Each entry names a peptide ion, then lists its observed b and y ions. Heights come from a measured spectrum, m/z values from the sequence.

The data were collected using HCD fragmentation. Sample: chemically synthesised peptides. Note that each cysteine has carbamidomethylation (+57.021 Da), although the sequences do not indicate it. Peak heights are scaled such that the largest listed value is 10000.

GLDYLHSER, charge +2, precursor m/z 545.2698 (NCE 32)
171.113 2600 b2
175.119 1500 y1
264.630 2000 y4²⁺
286.140 4700 b3
304.162 500 y2
321.172 1300 y5²⁺
391.194 3999 y3
393.693 100 b7²⁺
402.704 2100 y6²⁺
449.203 1100 b4
460.217 3201 y7²⁺
516.759 700 y8²⁺
528.253 10000 y4
562.287 300 b5
641.337 5801 y5
699.346 500 b6
786.378 200 b7
804.400 3301 y6
915.421 100 b8
919.427 6099 y7

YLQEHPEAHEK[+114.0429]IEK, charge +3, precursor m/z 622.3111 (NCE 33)
147.113 2200 y1
276.155 2100 y2
277.155 3701 b2
389.239 1600 y3
405.213 1200 b3
449.243 1300 y6²⁺
484.762 1899 y7²⁺
534.256 600 b4
549.283 500 y8²⁺
553.257 600 b9²⁺
597.809 9702 y9²⁺
631.377 2400 y4
666.339 7598 y10²⁺
671.315 1700 b5
730.860 3301 y11²⁺
738.847 900 b11²⁺
760.420 3101 y5
794.889 7598 y12²⁺
795.389 6401 b12²⁺
851.431 7300 y13²⁺
859.910 500 b13²⁺
897.479 2100 y6
968.516 2300 y7
1097.559 1200 y8
1105.506 300 b9
1194.611 10000 y9
1234.549 200 b10
1331.670 500 y10

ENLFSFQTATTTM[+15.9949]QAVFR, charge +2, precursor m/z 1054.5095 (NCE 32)
175.119 3057 y1
244.093 10000 b2
322.187 4443 y2
357.177 8613 b3
421.256 1805 y3
492.293 1528 y4
591.277 1111 b5
620.352 1666 y5
738.346 1250 b6
767.387 1250 y6
868.435 1945 y7
967.452 417 b8
969.482 3611 y8
1070.530 6113 y9
1141.567 5278 y10
1242.615 6113 y11
1370.673 3472 y12
1517.742 1250 y13
1604.774 2222 y14

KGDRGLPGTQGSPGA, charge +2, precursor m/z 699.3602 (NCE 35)
147.076 200 y2
244.129 10000 y3
301.151 200 b3
331.161 700 y4
388.183 100 y5
457.252 300 b4
505.773 300 b10²⁺
514.273 100 b5
534.283 600 b11²⁺
577.799 1300 b12²⁺
626.326 200 b13²⁺
627.357 2200 b6
654.836 200 b14²⁺
724.410 200 b7
771.363 1000 y9
781.432 300 b8
882.479 400 b9
1010.538 800 b10
1067.559 600 b11
1097.570 100 y12
1154.591 2300 b12
1269.618 200 y14